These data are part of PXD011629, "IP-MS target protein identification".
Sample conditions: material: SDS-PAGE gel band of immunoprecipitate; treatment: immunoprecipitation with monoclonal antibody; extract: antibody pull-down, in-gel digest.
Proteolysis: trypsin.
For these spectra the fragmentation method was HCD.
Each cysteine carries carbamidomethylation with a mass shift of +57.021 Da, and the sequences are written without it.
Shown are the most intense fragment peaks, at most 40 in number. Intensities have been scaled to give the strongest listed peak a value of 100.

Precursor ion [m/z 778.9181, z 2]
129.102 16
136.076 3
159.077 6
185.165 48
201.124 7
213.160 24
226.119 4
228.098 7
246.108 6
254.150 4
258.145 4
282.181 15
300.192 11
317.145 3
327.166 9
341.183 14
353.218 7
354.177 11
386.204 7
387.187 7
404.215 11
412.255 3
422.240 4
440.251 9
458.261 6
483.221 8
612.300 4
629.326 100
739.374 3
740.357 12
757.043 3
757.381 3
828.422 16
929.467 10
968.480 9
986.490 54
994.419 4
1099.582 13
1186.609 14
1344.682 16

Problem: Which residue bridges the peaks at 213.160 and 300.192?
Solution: Measured gap 87.032 versus residue mass 87.032: a match to serine (S).

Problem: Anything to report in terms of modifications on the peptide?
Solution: No, none to report.

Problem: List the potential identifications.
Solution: VISASLGTAQPQQEK
ID confidence: secure

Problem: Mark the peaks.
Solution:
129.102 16 y1-18
136.076 3 unassigned
159.077 6 internal SA
185.165 48 a2
201.124 7 internal IS
213.160 24 b2
226.119 4 internal QP
228.098 7 internal SAS-18
246.108 6 internal SAS
254.150 4 unassigned
258.145 4 y2-18
282.181 15 b3-18
300.192 11 b3
317.145 3 unassigned
327.166 9 unassigned
341.183 14 unassigned
353.218 7 b4-18
354.177 11 internal QPQ
386.204 7 y3-18
387.187 7 y3-17
404.215 11 y3
412.255 3 unassigned
422.240 4 unassigned
440.251 9 b5-18
458.261 6 b5
483.221 8 internal PQQE
612.300 4 y5-17
629.326 100 y5
739.374 3 y6-18
740.357 12 y6-17
757.043 3 unassigned
757.381 3 y6
828.422 16 y7
929.467 10 y8
968.480 9 y9-18
986.490 54 y9
994.419 4 unassigned
1099.582 13 y10
1186.609 14 y11
1344.682 16 y13

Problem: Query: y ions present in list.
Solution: y3, y5, y6, y7, y8, y9, y10, y11 and y13.